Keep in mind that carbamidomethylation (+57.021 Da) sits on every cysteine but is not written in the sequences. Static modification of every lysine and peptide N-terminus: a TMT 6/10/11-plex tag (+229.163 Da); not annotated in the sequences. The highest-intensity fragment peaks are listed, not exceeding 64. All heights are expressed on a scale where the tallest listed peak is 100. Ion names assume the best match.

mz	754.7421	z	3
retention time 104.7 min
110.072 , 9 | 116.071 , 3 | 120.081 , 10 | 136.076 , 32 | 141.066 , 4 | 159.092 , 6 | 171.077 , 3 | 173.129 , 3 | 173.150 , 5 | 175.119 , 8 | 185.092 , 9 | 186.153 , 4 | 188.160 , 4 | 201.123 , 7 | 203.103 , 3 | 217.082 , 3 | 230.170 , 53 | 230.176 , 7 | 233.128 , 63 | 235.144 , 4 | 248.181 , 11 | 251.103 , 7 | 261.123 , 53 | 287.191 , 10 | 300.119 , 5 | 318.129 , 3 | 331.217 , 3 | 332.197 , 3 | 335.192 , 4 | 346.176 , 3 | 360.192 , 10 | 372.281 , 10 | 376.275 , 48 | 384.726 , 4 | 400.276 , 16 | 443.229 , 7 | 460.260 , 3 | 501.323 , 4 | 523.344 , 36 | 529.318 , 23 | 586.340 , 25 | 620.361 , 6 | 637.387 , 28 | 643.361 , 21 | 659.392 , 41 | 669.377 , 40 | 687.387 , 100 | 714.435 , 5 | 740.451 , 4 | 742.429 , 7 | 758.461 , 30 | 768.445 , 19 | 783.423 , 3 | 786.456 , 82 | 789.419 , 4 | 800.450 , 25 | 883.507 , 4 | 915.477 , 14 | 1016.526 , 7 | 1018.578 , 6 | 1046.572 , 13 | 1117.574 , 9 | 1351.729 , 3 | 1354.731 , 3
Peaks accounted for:
687.387  b5
786.456  b6
233.128  internal-PY-CO
230.170  whole tag
261.123  internal-PY
376.275  y1
659.392  a5
669.377  b5-H2O
523.344  y2
136.076  Imm-Y
758.461  a6
637.387  y3
586.340  b4
800.450  y4
529.318  b3
768.445  b6-H2O
400.276  b2
915.477  y5
1046.572  b8
120.081  Imm-F
287.191  b1
360.192  internal-VPY
372.281  a2
185.092  internal-TT-H2O
1117.574  y7
1016.526  y6
201.123  internal-TV
1018.578  a8
620.361  y3-NH3
300.119  internal-TTD-H2O
501.323  a3
883.507  b7
318.129  internal-TTD
203.103  internal-TT
217.082  internal-TD
173.129  internal-TV-CO
783.423  y4-NH3
Peptide matches:
1) GIEGTVPYVTTDYNFK - very high, 99%
Monoisotopic mass: 2261.1985 Da
Mass error: +2.6 ppm
Explained intensity: 85%
Bonds covered: 15 of 15
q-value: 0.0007
Neutral mass: 2261.204 Da

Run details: Material from Homo sapiens was analysed. The sample: run type: fraction series; material: cells; fraction: 5. Protein cleavage by trypsin. Instrument: Q Exactive HF; fragmentation: HCD.